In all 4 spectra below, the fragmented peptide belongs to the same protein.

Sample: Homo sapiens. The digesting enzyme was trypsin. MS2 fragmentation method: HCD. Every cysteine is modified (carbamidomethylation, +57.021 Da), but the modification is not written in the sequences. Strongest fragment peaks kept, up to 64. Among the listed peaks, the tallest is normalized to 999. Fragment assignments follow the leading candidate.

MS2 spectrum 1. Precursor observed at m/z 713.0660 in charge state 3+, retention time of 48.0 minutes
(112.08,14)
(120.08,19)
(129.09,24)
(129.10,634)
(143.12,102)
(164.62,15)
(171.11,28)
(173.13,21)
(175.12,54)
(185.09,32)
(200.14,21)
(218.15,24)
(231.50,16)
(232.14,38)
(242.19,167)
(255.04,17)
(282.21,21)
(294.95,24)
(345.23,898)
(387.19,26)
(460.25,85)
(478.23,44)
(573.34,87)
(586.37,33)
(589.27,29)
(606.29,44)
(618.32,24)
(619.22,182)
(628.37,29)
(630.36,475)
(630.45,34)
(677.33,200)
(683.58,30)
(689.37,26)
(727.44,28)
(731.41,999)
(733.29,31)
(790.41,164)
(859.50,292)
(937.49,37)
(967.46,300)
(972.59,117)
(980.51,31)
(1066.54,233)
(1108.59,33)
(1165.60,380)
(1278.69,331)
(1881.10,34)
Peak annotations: 120.08 (imm F); 143.12 (a2+); 171.11 (b2+); 175.12 (y1+); 232.14 (y2+); 242.19 (int LK); 345.23 (y3+); 387.19 (int TGLD); 460.25 (y4+); 573.34 (y5+); 630.36 (y6+); 689.37 (b6+); 731.41 (y7+); 859.50 (y8+); 967.46 (b8+); 972.59 (y9+); 1066.54 (b9+); 1165.60 (b10+); 1278.69 (b11+)
Sequence: AVQSFRYDVVLKTGLDIGR
Estimated probability: 99%
Other contenders: none found

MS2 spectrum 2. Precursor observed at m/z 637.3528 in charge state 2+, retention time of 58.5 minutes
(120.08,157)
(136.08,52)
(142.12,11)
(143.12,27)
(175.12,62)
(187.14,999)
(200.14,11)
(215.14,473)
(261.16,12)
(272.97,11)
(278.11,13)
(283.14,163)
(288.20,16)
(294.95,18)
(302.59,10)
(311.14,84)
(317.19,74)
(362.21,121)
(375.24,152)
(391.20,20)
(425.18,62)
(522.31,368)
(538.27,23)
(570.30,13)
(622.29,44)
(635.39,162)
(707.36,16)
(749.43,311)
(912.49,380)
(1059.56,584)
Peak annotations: 120.08 (imm F); 136.08 (imm Y); 175.12 (y1+); 187.14 (a2+); 215.14 (b2+); 261.16 (int LF); 278.11 (int YN); 283.14 (int FY-CO); 288.20 (y2+); 311.14 (int FY); 362.21 (b3+); 375.24 (y3+); 391.20 (int YNI); 425.18 (int FYN); 522.31 (y4+); 538.27 (int LFYN); 622.29 (b5-NH3+); 635.39 (y5+); 749.43 (y6+); 912.49 (y7+); 1059.56 (y8+)
Sequence: TLFYNIFSLR
Estimated probability: 99%
Other contenders: none found

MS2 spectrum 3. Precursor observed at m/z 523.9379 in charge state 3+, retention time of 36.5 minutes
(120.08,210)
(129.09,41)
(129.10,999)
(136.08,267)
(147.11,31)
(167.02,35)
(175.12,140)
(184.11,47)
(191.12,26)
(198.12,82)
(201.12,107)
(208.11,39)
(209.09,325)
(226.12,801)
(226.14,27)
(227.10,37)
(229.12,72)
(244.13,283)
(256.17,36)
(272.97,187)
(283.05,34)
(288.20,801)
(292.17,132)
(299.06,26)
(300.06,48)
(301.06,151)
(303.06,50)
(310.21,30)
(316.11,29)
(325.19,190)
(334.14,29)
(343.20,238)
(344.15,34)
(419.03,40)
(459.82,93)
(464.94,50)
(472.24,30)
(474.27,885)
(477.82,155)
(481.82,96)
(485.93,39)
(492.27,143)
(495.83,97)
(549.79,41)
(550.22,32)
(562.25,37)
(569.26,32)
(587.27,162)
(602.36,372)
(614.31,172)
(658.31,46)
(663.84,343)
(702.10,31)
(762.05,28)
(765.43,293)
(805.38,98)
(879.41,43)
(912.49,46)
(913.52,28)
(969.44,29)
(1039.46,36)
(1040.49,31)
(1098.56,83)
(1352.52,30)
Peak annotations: 120.08 (imm F); 136.08 (imm Y); 175.12 (y1+); 226.12 (b2-H2O+); 227.10 (b2-NH3+); 229.12 (y4-NH3++); 244.13 (b2+); 288.20 (y2+); 292.17 (int YK); 316.11 (int EDA); 325.19 (b3-H2O+); 334.14 (int DAF); 343.20 (b3+); 344.15 (int VED); 472.24 (b4+); 474.27 (y4+); 492.27 (y8++); 549.79 (y9++); 569.26 (b5-H2O+); 587.27 (b5+); 602.36 (y5+); 614.31 (y10++); 658.31 (b6+); 663.84 (y11++); 765.43 (y6+); 805.38 (b7+); 912.49 (y7+); 1098.56 (y9+)
Sequence: N(+0.98)KVEDAFYKGELR
Estimated probability: 99%
Other contenders: none found

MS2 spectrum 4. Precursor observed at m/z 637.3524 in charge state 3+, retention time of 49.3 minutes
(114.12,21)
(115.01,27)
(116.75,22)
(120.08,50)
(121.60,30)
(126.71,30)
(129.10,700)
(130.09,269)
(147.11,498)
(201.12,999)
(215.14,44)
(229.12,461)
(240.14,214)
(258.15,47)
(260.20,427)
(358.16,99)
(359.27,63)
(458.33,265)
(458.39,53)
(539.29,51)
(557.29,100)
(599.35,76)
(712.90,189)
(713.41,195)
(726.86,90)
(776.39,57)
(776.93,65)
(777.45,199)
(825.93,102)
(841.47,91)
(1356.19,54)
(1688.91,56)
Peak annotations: 120.08 (imm F); 129.10 (y1-H2O+); 130.09 (y1-NH3+); 147.11 (y1+); 201.12 (a2+); 229.12 (b2+); 240.14 (int EK-H2O); 258.15 (int EK); 260.20 (y2+); 358.16 (b3+); 359.27 (y3+); 458.33 (y4+); 539.29 (b5-H2O+); 557.29 (b5+); 712.90 (y12++); 713.41 (y12++ 13C); 726.86 (b12++); 776.39 (b13++); 825.93 (b14++); 841.47 (y14++)
Sequence: DLEKAVQSFRYDVVLK
Estimated probability: 99%
Other contenders: none found

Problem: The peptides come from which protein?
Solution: Mitochondrial transcription rescue factor 1 (MTRES1, Q9P0P8).

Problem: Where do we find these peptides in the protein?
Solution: TLFYNIFSLR (57-66), DLEKAVQSFRYDVVLK (134-149), AVQSFRYDVVLKTGLDIGR (138-156), NKVEDAFYKGELR (157-169).

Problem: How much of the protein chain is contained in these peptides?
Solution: The sequence coverage is 46 of 240 residues, equal to 19%.